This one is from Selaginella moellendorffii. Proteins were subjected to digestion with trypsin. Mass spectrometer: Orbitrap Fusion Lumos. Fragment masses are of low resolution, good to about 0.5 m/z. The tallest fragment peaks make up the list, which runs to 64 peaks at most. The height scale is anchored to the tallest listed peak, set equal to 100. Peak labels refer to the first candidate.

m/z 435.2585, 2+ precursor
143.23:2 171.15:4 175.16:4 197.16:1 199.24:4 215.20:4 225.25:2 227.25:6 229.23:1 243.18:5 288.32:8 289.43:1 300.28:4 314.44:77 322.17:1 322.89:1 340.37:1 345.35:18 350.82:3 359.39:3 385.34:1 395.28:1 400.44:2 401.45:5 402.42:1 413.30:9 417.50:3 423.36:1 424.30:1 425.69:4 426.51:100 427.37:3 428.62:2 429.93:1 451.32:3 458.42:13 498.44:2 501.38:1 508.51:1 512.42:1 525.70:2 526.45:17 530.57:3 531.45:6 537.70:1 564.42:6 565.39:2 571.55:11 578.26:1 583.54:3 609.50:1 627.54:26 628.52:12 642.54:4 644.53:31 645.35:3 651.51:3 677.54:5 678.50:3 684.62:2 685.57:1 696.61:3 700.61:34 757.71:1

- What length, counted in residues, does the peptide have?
  7 residues in total.

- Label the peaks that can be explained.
  175.16 y1 | 288.32 y2 | 401.45 y3 | 530.57 y4 | 627.54 y5 | 314.44 y5++ | 243.18 b2 | 225.25 b2-H2O | 451.32 b4-H2O | 564.42 b5-H2O | 677.54 b6-H2O | 215.20 a2 | 426.51 precursor-H2O++ | 402.42 y3 isotope | 565.39 b5-H2O isotope | 628.52 y5 isotope

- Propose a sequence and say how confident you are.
  ELPELLR, probability 95%

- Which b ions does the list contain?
  b2.

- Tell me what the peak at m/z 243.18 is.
  The signal at m/z 243.18 corresponds to b2, namely the first 2 residues (EL), charge 1+.

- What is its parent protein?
  Uncharacterized protein (SELMODRAFT_116160, D8SG42), residues 450 to 456; it is shared, with other genes numbering 1.

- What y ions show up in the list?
  y1, y2, y3, y4 and y5.